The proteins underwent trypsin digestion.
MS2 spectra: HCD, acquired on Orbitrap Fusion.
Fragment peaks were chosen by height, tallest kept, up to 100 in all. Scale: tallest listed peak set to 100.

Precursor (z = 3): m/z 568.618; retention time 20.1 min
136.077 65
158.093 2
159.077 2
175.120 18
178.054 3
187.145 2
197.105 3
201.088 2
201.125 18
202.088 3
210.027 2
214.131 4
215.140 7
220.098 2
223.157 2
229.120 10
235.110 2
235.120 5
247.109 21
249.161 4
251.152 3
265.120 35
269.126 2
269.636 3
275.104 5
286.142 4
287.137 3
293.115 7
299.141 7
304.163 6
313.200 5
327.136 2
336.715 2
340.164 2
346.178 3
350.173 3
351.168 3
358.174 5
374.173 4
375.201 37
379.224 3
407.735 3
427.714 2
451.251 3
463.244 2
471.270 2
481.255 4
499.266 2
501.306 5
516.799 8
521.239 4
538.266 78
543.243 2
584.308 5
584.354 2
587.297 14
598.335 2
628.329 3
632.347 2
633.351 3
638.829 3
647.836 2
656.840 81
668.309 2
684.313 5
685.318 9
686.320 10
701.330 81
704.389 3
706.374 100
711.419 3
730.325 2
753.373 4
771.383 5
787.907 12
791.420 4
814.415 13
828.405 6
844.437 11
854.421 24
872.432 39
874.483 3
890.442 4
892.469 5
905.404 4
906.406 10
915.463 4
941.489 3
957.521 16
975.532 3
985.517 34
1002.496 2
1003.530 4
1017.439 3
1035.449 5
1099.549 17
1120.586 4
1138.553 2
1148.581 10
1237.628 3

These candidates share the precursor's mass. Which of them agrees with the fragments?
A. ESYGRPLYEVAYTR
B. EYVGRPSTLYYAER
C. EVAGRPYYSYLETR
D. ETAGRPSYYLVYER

Select B (EYVGRPSTLYYAER).

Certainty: near certain, 99%
Identified fragments:
175.120  y1
304.163  y2
375.201  y3
538.266  y4
269.636  y4²⁺
701.330  y5
351.168  y5²⁺
814.415  y6
915.463  y7
1002.496  y8
1099.549  y9
628.329  y10²⁺
656.840  y11²⁺
706.374  y12²⁺
787.907  y13²⁺
293.115  b2
890.442  b8
1003.530  b9
158.093  y1-NH3
287.137  y2-NH3
358.174  y3-NH3
521.239  y4-NH3
647.836  y11-H2O²⁺
275.104  b2-H2O
374.173  b3-H2O
587.297  b5-H2O
771.383  b7-H2O
872.432  b8-H2O
985.517  b9-H2O
1148.581  b10-H2O
265.120  a2
975.532  a9
187.145  internal TL-CO
201.088  internal AE
214.131  internal GR
215.140  internal TL
235.110  internal YA
286.142  internal PST
299.141  internal YY-CO
313.200  internal VGR
327.136  internal YY
136.077  immonium Y